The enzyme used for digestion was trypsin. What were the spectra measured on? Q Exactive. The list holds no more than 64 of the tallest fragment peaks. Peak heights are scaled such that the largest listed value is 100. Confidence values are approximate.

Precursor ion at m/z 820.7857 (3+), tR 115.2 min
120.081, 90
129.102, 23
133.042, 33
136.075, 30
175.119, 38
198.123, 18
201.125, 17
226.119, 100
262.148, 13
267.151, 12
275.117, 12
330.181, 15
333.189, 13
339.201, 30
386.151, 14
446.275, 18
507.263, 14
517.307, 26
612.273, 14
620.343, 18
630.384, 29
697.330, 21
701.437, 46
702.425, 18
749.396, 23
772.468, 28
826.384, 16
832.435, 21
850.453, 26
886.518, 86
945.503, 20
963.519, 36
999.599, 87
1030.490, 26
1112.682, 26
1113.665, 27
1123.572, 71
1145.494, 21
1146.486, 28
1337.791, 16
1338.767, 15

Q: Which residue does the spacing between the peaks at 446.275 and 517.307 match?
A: The step is 71.032; alanine (A) has residue mass 71.037 and matches it.

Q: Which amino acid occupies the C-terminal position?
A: That is arginine (R).

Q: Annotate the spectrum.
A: 226.12 (internal-PQ), 999.60 (y10), 886.52 (y9), 1123.57 (b10), 701.44 (y7), 175.12 (y1), 963.52 (b9), 133.04 (Imm-C(cam)), 339.20 (internal-PQI), 630.38 (y6), 772.47 (y8), 1112.68 (y11), 850.45 (b8), 517.31 (y5), 749.40 (b7), 832.44 (b8-H2O), 945.50 (b9-H2O), 446.28 (y4), 198.12 (internal-PQ-CO), 620.34 (b6), 1337.79 (y13), 507.26 (b5), 386.15 (internal-C[Carbamidomethyl]PQ), 333.19 (y3), 262.15 (y2)

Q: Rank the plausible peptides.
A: IAANHLETLC[Carbamidomethyl]PQIINAALALASR - 99%

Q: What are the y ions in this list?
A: y1, y2, y3, y4, y5, y6, y7, y8, y9, y10, y11 and y13.

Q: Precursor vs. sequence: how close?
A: +1.4 ppm, based on a calculated m/z of 820.7846.

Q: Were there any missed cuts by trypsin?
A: Count: 0.

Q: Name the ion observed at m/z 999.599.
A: The ion y10 accounts for m/z 999.599: the last 10 residues (INAALALASR), charge 1+.